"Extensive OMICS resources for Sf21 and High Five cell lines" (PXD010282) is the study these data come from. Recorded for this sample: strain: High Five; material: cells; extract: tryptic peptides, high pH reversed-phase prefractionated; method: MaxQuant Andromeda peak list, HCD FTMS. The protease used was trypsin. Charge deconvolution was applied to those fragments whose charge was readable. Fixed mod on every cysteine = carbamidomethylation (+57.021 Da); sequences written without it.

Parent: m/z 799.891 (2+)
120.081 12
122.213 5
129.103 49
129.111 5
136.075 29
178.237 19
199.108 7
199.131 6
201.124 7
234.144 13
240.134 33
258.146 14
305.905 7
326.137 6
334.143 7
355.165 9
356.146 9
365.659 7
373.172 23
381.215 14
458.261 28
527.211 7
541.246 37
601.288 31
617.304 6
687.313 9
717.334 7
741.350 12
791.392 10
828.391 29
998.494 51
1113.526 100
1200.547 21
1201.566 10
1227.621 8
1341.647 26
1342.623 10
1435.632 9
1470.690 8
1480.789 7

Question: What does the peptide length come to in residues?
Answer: Peptide length = 14 residues.

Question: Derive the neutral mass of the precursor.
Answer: 1597.767 Da, calculated as (m/z − 1.00728) × 2.

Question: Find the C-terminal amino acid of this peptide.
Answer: Lysine (K)

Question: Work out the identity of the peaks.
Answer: 120.08 is F immonium, 129.10 is y1-H2O+, 201.12 is internal IS, 234.14 is y2+, 240.13 is b2-H2O+, 258.15 is b2+, 355.17 is b3-H2O+, 356.15 is b3-NH3+, 373.17 is b3+, 381.22 is y3+, 541.25 is y4+, 601.29 is b5+, 741.35 is y6+, 791.39 is prec-NH3++, 828.39 is y7+, 998.49 is y9+, 1113.53 is y10+, 1200.55 is b11-H2O+, 1341.65 is y12+, 1435.63 is b13-NH3+, 1470.69 is y13+

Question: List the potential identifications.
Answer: KEDIN(+0.98)GISSLCFSK (very strong)

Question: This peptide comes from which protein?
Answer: SFRICE_005606 (SFRICE_005606, A0A2H1VVV8, Spodoptera frugiperda), residues 825 to 838; the same sequence is also encoded elsewhere (other genes: 2).